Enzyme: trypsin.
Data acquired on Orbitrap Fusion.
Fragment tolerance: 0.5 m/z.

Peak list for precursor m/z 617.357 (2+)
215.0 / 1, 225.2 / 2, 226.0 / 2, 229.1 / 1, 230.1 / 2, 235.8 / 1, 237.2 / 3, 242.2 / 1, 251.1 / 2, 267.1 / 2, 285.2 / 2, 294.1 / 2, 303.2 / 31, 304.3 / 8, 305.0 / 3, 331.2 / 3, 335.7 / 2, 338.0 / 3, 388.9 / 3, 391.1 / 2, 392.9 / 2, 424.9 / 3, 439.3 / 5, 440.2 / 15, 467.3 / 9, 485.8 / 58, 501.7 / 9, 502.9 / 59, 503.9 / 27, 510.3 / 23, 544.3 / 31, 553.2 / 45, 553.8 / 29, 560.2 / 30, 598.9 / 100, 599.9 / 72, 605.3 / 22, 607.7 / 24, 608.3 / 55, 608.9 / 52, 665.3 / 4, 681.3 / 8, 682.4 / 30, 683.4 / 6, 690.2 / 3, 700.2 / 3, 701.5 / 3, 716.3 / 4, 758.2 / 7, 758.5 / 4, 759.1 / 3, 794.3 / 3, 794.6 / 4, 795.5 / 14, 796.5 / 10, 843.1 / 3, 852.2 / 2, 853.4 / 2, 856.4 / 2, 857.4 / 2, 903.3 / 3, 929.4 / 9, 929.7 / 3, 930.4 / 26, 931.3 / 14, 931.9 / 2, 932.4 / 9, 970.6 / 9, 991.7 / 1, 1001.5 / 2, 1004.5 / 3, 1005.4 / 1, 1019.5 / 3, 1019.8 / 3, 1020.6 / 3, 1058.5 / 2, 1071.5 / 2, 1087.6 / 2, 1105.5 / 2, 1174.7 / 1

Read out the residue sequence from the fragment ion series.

The uncharged mass of the precursor at m/z 617.357 (2+) is 1232.699 Da.

From the C-terminus, the y series, with water plus one proton (19.018) as its origin:
y2 303.2: +284.2 = possibly F + H, or H + M(+15.99), or K/Q + R (order not shown)
y3 440.2: +137.0 = H
y4 553.2: +113.0 = L/I
y5 682.4: +129.2 = E
y6 795.5: +113.1 = L/I
y8 1019.8: +224.3 = possibly H + S (order not shown)
Whole peptide (MH+) minus the last y ion: 213.9 = possibly D + V, or L/I + T (order not shown)

b series from the N-terminal end, starting value H+ (1.007):
b? 439.3: +438.3 = an unread stretch
b? 681.3: +242.0 = possibly E + L/I, or K/Q + N (order not shown)
b? 794.6: +113.3 = L/I
b? 1087.6: +293.0 = possibly H + R (order not shown)
MH+ - H2O - last b ion: 128.1 = K/Q

The complement of y 303.2 lies 156.1 from b 1087.6: R

Combined: {213.9}{224.3}LELHR(K/Q). These steps give only the mass of each gap. Each L may be isoleucine.

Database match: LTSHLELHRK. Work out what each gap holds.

- LT: calculated 214.132, observed 213.9
- SH: calculated 224.091, observed 224.3
Calculated mass 1232.699 Da; observed 1232.699 Da.

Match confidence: 0.99
Fragment annotation: 608.3 = prec-H2O^2, 553.2 = y4, 544.3 = b9^2, 303.2 = y2, 682.4 = y5, 510.3 = y8^2, 440.2 = y3, 795.5 = y6, 467.3 = y7^2, 681.3 = b6, 683.4 = y5 M+1, 439.3 = b4, 665.3 = y5-NH3, 794.6 = b7, 1019.8 = y8, 1087.6 = b9